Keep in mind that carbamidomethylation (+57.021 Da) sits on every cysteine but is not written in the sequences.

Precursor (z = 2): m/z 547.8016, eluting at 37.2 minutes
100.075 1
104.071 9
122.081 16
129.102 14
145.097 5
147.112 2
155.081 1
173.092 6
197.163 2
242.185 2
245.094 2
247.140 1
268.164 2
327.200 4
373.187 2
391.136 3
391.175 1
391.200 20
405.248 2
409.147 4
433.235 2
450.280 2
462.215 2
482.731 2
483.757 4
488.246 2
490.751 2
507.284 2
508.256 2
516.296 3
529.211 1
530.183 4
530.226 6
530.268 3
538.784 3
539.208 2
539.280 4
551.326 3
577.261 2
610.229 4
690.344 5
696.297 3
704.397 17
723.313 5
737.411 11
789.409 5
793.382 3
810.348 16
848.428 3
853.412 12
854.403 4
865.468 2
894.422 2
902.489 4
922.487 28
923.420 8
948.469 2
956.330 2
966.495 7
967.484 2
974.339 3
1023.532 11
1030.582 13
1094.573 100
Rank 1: KLYLADPM[Oxidation]K
Confidence: very strong
Modifications: oxidation on M8 | Formula: C50H83N11O14S | Mass error: +4.1 ppm | Share of listed intensity explained: 25% | Bond coverage: 6 of 8 | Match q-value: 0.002 | Neutral mass: 1093.589 Da
Peaks accounted for: 129.102 (y1-18) | 147.112 (y1) | 242.185 (b2) | 327.200 (y3-64) | 373.187 (y3-18) | 391.200 (y3) | 405.248 (b3) | 538.784 (prec-18(2+)) | 539.280 (prec-17(2+)) | 577.261 (y5) | 690.344 (y6) | 704.397 (b6) | 789.409 (y7-64) | 853.412 (y7) | 902.489 (y8-64) | 966.495 (y8)
Likely also present: ATGQWTRFK [z=2] - 173.092 (b2) | 450.280 (y3) | 551.326 (y4) | 737.411 (y5) | 865.468 (y6) | 922.487 (y7) | 948.469 (b8) | 1023.532 (y8)

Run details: Species sampled: Homo sapiens. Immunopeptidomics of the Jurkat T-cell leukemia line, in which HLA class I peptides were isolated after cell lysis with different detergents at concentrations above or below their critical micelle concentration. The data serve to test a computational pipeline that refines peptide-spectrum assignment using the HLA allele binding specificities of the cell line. Sample conditions: strain: Jurkat; material: cells; health: T-cell acute lymphoblastic leukemia; treatment: lysis with sodium deoxycholate; dose: 0.25% (w/v); extract: HLA class I immunoprecipitation (W6/32); fraction: pooled odd fractions. Prep note: protease digestion skipped. Instrument used: Orbitrap Fusion Lumos.